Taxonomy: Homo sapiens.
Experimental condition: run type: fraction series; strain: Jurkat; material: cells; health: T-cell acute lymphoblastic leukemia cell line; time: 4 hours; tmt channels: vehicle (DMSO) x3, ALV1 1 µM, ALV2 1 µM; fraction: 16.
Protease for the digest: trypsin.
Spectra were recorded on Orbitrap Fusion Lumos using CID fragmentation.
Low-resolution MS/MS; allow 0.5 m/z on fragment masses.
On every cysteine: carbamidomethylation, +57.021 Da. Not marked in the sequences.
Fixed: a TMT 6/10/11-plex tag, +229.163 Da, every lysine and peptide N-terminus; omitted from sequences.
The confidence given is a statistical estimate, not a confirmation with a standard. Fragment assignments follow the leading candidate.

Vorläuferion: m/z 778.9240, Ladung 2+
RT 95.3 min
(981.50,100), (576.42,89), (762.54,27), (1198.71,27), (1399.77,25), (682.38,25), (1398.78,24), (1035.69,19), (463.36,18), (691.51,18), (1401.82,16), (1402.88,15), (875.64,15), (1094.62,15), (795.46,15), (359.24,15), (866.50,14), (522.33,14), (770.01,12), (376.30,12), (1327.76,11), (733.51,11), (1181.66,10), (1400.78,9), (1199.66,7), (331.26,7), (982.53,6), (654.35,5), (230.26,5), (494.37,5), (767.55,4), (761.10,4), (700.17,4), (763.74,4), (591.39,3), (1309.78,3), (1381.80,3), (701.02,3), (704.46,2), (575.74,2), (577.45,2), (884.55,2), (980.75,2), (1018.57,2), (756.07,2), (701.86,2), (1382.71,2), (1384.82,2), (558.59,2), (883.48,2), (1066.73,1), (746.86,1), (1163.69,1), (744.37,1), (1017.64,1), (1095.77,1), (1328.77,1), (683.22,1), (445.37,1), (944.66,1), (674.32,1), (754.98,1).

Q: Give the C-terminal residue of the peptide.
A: Lysine, written K.

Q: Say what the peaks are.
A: [(981.50, "b6"), (576.42, "y3"), (762.54, "y5"), (1198.71, "y8"), (682.38, "b3"), (1035.69, "y7"), (463.36, "y2"), (691.51, "y4"), (875.64, "y6"), (1094.62, "b7"), (795.46, "b4"), (359.24, "b1"), (866.50, "b5"), (522.33, "b2"), (770.01, "p-H2O++"), (376.30, "y1"), (1181.66, "b8"), (1199.66, "y8 M+1"), (331.26, "a1"), (982.53, "b6 M+1"), (654.35, "a3"), (494.37, "a2"), (767.55, "a4"), (577.45, "y3 M+1"), (1017.64, "y7-H2O"), (1095.77, "b7 M+1"), (683.22, "b3 M+1")]

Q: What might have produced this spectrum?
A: EYCIADLSK, probability 99%

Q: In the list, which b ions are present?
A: b1, b2, b3, b4, b5, b6, b7 and b8.

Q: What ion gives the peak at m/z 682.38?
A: What appears at m/z 682.38 is b3, namely the first 3 residues (EYC), charge 1+.

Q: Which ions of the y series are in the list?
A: y1, y2, y3, y4, y5, y6, y7 and y8.

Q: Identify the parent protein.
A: Protein FRA10AC1 (FRA10AC1, Q70Z53), residues 142 to 150.